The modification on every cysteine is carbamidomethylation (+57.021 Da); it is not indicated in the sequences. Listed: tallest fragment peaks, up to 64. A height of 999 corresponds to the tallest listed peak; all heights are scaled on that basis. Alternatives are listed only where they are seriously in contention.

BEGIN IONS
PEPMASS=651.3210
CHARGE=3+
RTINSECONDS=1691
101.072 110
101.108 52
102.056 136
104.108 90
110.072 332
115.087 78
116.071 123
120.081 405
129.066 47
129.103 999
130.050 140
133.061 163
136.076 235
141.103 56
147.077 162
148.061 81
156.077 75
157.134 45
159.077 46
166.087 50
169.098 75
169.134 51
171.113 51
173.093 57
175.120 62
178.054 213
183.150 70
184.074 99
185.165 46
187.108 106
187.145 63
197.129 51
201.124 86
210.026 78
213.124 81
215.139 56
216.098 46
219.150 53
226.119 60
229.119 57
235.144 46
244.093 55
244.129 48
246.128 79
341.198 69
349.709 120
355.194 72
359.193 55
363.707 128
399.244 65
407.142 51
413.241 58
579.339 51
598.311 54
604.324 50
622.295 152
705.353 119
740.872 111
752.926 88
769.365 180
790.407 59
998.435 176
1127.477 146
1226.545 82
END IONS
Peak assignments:
- 166.09: y_1
- 226.12: y_3^2
- 622.30: y_5
- 769.37: y_6
- 998.44: y_9
- 1127.48: y_10
- 1226.55: y_11
- 129.10: b_2^2
- 579.34: b_5
- 363.71: b_6^2
- 413.24: b_7^2
- 355.19: b_6-NH3^2
- 101.11: a_1
- 201.12: int. VE-CO
- 229.12: int. VE
- 244.09: int. EGG
- 102.06: E immonium
- 110.07: H immonium
- 120.08: F immonium
Proposed peptide: KKANHFVEGGDFGNREF
Estimated confidence: firm, 99%
PTMs: none
Chemical formula: C87H126N26O26
Monoisotopic mass: 1950.9337 Da
Cleavages seen: 9 of 16
Measured neutral mass: 1950.941 Da
Peptide ends: one end was not made by the enzyme

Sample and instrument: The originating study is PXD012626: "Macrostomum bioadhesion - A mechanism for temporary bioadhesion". Organism(s): Macrostomum lignano. The sample: strain: DV1; material: tail tissue; extract: deglycosylated. Digestion of the proteins employed Lys-N. Fragmentation by HCD; spectra measured on Q Exactive.